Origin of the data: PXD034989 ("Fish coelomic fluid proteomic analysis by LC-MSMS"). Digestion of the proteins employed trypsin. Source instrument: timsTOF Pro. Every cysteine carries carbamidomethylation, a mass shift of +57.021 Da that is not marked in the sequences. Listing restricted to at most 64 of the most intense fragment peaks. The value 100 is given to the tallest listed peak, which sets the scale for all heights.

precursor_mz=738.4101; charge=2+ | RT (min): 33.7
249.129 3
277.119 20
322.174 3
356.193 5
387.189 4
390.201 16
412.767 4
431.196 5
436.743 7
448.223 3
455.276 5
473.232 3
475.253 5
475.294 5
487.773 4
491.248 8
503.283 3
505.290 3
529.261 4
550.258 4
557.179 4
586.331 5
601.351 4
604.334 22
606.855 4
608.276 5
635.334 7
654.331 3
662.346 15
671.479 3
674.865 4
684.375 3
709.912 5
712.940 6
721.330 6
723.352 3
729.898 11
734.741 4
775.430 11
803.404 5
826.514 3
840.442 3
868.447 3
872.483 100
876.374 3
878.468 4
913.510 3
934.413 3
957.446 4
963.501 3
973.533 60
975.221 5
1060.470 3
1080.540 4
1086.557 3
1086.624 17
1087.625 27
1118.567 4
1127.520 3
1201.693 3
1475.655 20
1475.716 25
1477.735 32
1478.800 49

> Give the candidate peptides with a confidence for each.
FEIITPILTSGER
Estimated confidence: 99%

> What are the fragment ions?
277.119  b_2+
390.201  b_3+
431.196  y_4-NH3+
436.743  y_8++
475.294  a_4+
503.283  b_4+
586.331  b_5-H2O+
604.334  b_5+
662.346  y_6+
729.898  precursor-NH3++
775.430  y_7+
872.483  y_8+
973.533  y_9+
1086.624  y_10+